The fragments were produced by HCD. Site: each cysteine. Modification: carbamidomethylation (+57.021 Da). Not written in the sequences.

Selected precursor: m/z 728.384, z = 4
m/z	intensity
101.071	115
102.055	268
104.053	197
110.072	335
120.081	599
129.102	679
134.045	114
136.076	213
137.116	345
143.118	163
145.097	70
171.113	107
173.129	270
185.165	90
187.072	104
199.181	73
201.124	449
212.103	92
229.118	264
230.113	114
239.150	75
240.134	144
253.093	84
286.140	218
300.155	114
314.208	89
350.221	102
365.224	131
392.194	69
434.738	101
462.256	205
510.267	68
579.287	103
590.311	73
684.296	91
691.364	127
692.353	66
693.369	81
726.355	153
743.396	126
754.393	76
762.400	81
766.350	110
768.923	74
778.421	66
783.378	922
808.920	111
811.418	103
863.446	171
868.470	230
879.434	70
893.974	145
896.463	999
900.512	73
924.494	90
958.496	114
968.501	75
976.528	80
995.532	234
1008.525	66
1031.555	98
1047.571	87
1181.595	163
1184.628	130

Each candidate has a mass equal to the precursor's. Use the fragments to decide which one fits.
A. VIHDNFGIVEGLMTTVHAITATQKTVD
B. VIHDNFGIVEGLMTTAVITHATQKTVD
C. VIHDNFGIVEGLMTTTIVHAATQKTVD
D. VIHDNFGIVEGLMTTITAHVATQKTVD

Answer: A (VIHDNFGIVEGLMTTVHAITATQKTVD).

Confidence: secure, 99%
Fragment matches:
y1 +D	134.05
y4 +KTV	462.26
y5 +Q	590.31
y6 +T	691.36
y7 +A	762.40
y8 +T	863.45
y9 +I	976.53
y10 +A	1047.57
y11 +H	1184.63
y14++ +TTV	743.40
y15++ +M	808.92
y17++ +GL	893.97
y18++ +E	958.50
b3 +VIH	350.22
b5 +DN	579.29
b6 +F	726.36
b7 +G	783.38
b7++	392.19
b8 +I	896.46
b9 +V	995.53
b11 +EG	1181.60
b7-NH3	766.35
b8-NH3	879.43
a2	185.17
a8	868.47
int GI-CO	143.12
int GI	171.11
int TV-CO	173.13
int EG	187.07
int TV	201.12
int TQ-H2O	212.10
int VE	229.12
int TQ	230.11
int HD	253.09
int VEG	286.14
int EGL	300.16
imm Q	101.07
imm E	102.06
imm M	104.05
imm H	110.07
imm F	120.08